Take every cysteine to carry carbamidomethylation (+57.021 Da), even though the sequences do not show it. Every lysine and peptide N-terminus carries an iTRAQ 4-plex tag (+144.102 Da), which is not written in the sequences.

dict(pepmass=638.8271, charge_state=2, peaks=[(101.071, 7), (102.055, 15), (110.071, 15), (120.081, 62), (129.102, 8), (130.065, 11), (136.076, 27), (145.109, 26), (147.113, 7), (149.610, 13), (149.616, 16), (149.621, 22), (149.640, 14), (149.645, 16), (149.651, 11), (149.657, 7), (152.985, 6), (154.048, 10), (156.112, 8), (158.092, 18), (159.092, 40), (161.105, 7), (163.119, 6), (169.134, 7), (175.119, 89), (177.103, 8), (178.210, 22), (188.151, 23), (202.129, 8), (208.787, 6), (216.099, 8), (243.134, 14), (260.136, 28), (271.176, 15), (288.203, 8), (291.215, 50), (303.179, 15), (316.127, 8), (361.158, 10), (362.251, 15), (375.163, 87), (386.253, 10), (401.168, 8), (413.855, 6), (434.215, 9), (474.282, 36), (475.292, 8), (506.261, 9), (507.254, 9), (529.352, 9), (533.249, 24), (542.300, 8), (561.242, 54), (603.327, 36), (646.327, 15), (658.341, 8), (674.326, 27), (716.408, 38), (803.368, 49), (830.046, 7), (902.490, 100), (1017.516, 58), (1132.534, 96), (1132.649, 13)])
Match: DDWLEWLR, near certain, 99%
PTMs: only the fixed ones | Error: +2.1 ppm | Species: Mus musculus | Precursor neutral mass: 1275.640 Da | Order not shown by the fragments: none
Peak annotations:
102.055: immonium E
145.109: cleaved tag
158.092: y1-NH3
159.092: immonium W
175.119: y1
243.134: int LE
260.136: b1
271.176: y2-NH3
288.203: y2
316.127: int EW
375.163: b2
474.282: y3
533.249: a3
542.300: int LEWL
561.242: b3
603.327: y4
646.327: a4
674.326: b4
716.408: y5
803.368: b5
902.490: y6
1017.516: y7

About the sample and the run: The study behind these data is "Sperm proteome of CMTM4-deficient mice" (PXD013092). Sample: Mus musculus. Recorded for this sample: material: sperm; itraq mix: Cmtm4 knockout and wild type. Cleaved with trypsin. Acquisition instrument: Q Exactive.